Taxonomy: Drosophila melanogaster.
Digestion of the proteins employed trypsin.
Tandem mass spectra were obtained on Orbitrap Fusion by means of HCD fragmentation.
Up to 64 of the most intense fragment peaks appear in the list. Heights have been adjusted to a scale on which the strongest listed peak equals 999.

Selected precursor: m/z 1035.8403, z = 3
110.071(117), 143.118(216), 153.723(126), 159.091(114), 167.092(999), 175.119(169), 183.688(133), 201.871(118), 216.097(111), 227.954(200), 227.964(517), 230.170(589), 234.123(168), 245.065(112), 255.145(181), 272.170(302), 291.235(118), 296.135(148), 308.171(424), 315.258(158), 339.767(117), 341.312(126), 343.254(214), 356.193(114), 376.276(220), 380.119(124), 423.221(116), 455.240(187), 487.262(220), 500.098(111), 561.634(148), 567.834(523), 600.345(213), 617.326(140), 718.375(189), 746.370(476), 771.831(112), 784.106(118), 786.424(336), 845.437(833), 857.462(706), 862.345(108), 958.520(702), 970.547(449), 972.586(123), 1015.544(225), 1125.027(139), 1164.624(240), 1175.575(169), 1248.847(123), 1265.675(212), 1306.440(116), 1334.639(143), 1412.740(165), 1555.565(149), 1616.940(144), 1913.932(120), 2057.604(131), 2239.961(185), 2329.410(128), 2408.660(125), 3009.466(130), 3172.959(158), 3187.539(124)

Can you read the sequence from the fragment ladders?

Given a precursor m/z of 1035.8403 and a charge of 3+, the neutral mass equals 3104.499 Da.

y ions, from the C-terminus, starting at water plus a proton (19.018):
y1 175.119: +156.101 = R
y2 272.170: +97.051 = P
y4 487.262: +215.092 = a gap (could be N + T, or Q + S, in either order)
y5 600.345: +113.083 = L/I
y6 786.424: +186.079 = W
y7 857.462: +71.038 = A
y8 970.547: +113.085 = L/I
y9 1164.624: +194.077 = H(+57.02)
y10 1265.675: +101.051 = T
y11 1412.740: +147.065 = F
From the final y ion to the full peptide (MH+): 1692.77 = an unresolved gap

b series from the N-terminal end, starting value H+ (1.007):
b1 343.254: +342.247 = L/I with the terminal +229.16
b3 617.326: +274.072 = a gap (could be C(+57.02) + N, in either order)
b4 746.370: +129.044 = E
b5 845.437: +99.067 = V
b6 958.520: +113.083 = L/I
b7 1015.544: +57.024 = G
b8 1175.575: +160.031 = C(+57.02)

Joining the ladders at b 1175.575 and y 1412.740: 518.20 = an unresolved gap

The steps fix [TMT6plex]-L[274.072]EVLGC[Carbamidomethyl][518.20]FTH[Carbamidomethyl]LAWL[215.092]PR, where a mass stands for residues that they leave open. Any L could be I.

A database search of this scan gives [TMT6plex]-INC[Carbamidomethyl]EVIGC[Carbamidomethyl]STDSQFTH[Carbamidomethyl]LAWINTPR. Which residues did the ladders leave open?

274.072: NC[Carbamidomethyl], 274.074 by calculation
518.20: STDSQ, 518.197 by calculation
215.092: NT, 215.091 by calculation
The whole peptide comes to 3104.501 Da, against 3104.499 measured.

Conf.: 0.90
Peak annotations:
175.119,y1+
272.170,y2+
487.262,y4+
600.345,y5+
786.424,y6+
857.462,y7+
970.547,y8+
1164.624,y9+
1265.675,y10+
1412.740,y11+
343.254,b1+
617.326,b3+
746.370,b4+
845.437,b5+
958.520,b6+
1015.544,b7+
1175.575,b8+
1125.027,b17++
255.145,y2-NH3+
356.193,y3-NH3+
315.258,a1+
718.375,a4+
216.097,internal-SQ
296.135,internal-TH[Carbamidomethyl]
308.171,internal-H[Carbamidomethyl]L
110.071,imm. H
159.091,imm. W
230.170,tag ion